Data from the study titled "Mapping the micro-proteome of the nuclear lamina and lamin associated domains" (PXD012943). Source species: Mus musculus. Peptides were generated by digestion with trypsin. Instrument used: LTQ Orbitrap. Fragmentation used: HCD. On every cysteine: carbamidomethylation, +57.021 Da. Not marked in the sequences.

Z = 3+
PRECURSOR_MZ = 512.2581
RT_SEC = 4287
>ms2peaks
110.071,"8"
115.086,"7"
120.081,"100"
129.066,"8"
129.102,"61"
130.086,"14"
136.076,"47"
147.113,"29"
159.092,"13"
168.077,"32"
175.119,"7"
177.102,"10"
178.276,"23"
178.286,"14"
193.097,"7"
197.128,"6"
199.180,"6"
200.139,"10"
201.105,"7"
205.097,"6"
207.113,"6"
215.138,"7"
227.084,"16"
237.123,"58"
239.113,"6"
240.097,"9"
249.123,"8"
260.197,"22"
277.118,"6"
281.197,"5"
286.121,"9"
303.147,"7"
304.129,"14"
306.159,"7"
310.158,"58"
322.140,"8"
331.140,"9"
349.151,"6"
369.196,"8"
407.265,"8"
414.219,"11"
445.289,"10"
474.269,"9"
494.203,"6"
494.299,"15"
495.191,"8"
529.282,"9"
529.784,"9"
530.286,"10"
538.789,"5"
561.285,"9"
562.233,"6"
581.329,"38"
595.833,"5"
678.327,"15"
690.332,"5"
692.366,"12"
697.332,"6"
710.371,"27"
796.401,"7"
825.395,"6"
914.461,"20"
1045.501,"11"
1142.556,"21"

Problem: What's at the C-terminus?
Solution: Lysine, written K.

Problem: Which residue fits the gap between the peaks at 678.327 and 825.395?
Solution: The difference is 147.068, which corresponds to phenylalanine (F), residue mass 147.068.

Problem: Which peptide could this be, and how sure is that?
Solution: TYKPMGFESSFLK (prob. 99%)

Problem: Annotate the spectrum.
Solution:
147.11 y1
260.20 y2
407.27 y3
494.30 y4
581.33 y5
710.37 y6
914.46 y8
1045.50 y9
1142.56 y10
678.33 b6
825.40 b7
129.10 y1-H2O
130.09 y1-NH3
692.37 y6-H2O
237.12 a2
177.10 GF-CO internal
205.10 GF internal
249.12 FE-CO internal
277.12 FE internal
286.12 PMG internal
304.13 SSF-H2O internal
322.14 SSF internal
414.22 KPMG internal
562.23 PMGFE internal
120.08 imm. F
136.08 imm. Y

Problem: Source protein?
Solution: Rearranged L-myc fusion sequence (Rlf, A2A7F4), residues 1767 to 1779.